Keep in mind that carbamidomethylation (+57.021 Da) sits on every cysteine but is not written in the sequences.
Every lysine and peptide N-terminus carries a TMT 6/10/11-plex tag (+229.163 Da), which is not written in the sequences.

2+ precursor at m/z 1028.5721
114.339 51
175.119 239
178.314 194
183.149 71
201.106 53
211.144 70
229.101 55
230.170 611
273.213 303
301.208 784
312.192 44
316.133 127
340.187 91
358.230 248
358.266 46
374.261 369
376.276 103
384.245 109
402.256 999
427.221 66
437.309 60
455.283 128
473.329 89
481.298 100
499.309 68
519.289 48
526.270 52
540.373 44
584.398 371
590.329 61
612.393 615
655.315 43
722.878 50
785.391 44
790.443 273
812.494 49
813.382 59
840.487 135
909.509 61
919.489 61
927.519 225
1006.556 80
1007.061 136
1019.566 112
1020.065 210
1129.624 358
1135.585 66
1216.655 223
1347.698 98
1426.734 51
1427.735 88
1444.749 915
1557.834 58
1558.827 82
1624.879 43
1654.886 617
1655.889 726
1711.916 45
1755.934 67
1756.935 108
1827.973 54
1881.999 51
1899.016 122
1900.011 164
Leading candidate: ATPLPMSPLESLASSAVR - 99%
Mods: only the fixed ones
Chemical formula: C87[13C]4H155N22[15N]O28S
Monoisotopic mass: 2055.1237 Da
Precursor error: +2.9 ppm
Matched intensity: 86%
Bonds covered: 14 of 17
From protein: Pyruvate kinase (MAH20.13, Q9FNN1)
Taxon: Arabidopsis thaliana
Neutral mass: 2055.130 Da
Labelled peaks:
175.119	y_1
183.149	internal PL-CO
201.106	internal PM-CO
211.144	internal PL
229.101	internal PM
230.170	intact tag
273.213	a_1
301.208	b_1
312.192	internal TPL
316.133	internal PMS
340.187	internal PLE
374.261	a_2
384.245	b_2-H2O
402.256	b_2
427.221	internal SPLE
481.298	b_3-H2O
499.309	b_3
519.289	y_5
526.270	internal PLPMS
584.398	a_4
590.329	y_6
612.393	b_4
655.315	internal PMSPLE
722.878	y_14 2+
790.443	y_8
812.494	a_6
840.487	b_6
909.509	b_7-H2O
919.489	y_9
927.519	b_7
1006.556	b_8-H2O
1019.566	prec-H2O 2+
1020.065	prec-NH3 2+
1129.624	y_11
1216.655	y_12
1347.698	y_13
1426.734	y_14-H2O
1427.735	y_14-NH3
1444.749	y_14
1557.834	y_15
1558.827	y_15 13C
1624.879	b_14
1654.886	y_16
1655.889	y_16 13C
1711.916	b_15
1755.934	y_17
1756.935	y_17 13C

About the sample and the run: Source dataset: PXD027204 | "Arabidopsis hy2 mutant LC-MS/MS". The sample derives from Arabidopsis thaliana. The protein sample was treated with trypsin for digestion. Fragment spectra were generated by HCD and measured on Orbitrap Fusion Lumos.